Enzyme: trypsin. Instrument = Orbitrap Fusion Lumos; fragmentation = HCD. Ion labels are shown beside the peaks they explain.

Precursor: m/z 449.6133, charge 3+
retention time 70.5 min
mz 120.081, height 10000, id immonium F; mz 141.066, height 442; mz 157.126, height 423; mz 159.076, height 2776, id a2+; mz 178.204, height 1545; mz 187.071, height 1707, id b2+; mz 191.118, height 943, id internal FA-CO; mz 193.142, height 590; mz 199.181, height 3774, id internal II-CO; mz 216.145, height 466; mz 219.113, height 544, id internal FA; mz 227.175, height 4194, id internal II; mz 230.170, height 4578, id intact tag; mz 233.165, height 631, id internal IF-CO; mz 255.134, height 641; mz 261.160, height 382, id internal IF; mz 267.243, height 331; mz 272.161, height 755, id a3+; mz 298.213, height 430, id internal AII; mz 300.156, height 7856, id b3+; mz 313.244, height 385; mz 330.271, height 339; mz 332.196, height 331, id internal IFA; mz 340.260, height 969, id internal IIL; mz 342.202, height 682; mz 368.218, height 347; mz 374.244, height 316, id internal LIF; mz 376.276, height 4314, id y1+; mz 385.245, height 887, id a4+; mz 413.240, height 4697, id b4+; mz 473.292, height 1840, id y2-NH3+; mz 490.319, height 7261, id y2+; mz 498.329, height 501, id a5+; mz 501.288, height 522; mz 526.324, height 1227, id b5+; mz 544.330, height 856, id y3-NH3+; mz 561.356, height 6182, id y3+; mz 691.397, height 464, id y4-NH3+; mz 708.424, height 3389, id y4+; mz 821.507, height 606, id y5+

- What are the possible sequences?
  DAIILIFANK[TMT6plex] (prob. 0.95)